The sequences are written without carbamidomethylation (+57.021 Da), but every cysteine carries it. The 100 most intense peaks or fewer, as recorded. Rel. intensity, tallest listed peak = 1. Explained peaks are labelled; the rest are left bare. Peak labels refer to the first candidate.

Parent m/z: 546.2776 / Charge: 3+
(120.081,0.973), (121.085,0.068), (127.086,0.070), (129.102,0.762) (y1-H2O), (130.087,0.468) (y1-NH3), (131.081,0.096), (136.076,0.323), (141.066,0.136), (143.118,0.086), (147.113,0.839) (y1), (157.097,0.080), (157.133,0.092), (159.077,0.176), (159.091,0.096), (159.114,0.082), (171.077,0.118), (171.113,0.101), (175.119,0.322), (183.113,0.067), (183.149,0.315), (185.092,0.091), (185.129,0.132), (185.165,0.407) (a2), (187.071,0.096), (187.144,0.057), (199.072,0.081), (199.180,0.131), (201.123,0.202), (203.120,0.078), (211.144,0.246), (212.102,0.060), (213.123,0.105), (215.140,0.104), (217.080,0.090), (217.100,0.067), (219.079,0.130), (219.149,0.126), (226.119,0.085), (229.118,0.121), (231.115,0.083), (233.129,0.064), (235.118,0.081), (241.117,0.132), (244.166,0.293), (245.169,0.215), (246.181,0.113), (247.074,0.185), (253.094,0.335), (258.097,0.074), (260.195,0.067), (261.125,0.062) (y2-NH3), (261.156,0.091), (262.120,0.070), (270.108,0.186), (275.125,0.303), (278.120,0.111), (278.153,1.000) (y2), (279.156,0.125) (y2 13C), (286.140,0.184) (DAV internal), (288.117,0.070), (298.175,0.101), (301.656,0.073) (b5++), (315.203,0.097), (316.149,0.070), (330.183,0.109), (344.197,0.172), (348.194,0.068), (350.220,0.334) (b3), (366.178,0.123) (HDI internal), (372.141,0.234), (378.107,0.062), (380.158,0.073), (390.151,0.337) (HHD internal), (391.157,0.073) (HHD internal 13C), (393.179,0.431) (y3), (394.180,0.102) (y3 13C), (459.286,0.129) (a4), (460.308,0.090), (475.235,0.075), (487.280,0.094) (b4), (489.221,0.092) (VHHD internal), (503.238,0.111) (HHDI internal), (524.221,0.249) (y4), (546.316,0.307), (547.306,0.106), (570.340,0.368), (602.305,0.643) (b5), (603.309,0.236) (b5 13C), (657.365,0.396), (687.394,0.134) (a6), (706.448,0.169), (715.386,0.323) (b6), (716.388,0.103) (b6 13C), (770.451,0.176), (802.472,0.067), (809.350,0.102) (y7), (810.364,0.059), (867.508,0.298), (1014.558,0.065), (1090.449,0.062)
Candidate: LVHHDIIDAVMN[Deamidated]MK
How sure: secure
Mods: deamidation on N12 | Molecular formula: C71H117N19O21S2 | Calculated monoisotopic mass: 1635.8113 Da | Precursor error: -0.2 ppm | Intensity explained: 41% | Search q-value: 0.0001 | Protein match: ATP-dependent 6-phosphofructokinase (pfkA, B4F159) | Residues: 297-310 | Taxon: Proteus mirabilis

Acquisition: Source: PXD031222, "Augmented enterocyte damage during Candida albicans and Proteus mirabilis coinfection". Organisms in this study: Candida albicans and Proteus mirabilis HI4320. Peptides were produced with trypsin as the protease. Instrument | Q Exactive HF.